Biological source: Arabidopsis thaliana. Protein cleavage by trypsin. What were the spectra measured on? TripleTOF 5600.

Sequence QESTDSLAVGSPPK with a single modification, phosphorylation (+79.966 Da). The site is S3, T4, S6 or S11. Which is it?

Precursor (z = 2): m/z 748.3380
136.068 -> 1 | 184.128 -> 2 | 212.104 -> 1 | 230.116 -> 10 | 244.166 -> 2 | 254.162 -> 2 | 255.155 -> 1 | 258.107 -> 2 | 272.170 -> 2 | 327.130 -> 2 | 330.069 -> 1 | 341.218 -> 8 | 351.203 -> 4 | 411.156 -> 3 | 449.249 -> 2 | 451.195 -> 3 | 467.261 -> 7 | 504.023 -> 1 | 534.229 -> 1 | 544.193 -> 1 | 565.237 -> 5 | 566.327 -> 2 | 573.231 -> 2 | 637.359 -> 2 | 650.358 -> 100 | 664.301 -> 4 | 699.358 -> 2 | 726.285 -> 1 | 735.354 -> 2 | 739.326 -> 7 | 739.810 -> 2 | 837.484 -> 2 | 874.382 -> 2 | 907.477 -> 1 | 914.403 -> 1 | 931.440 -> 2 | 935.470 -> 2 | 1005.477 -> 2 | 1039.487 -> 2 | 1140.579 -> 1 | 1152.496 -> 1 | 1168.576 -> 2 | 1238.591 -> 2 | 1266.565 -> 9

The modification resides on S11; written in full, QESTDSLAVGS[Phospho]PPK. On the basis of y5 at 565.237, y6 at 664.301 and y7 at 735.354, the site that fits is S11, not S6. Localization to S11 is in line with y5 at 565.237, y6 at 664.301 and y7 at 735.354; localization to T4 is not. Judged by y5 at 565.237, y6 at 664.301 and y7 at 735.354, the fit is to S11 and not to S3.

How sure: 0.99
Fragment assignments:
244.17 y2
341.22 y3
565.24 y5
664.30 y6
735.35 y7
935.47 y9
1238.59 y12
258.11 b2
931.44 b9
467.26 y5-98
566.33 y6-98
637.36 y7-98
837.48 y9-98
1140.58 y12-98
327.13 b3-18
544.19 b5-17
914.40 b9-17
230.12 a2
699.36 precursor-98^2
739.33 precursor-18^2
739.81 precursor-17^2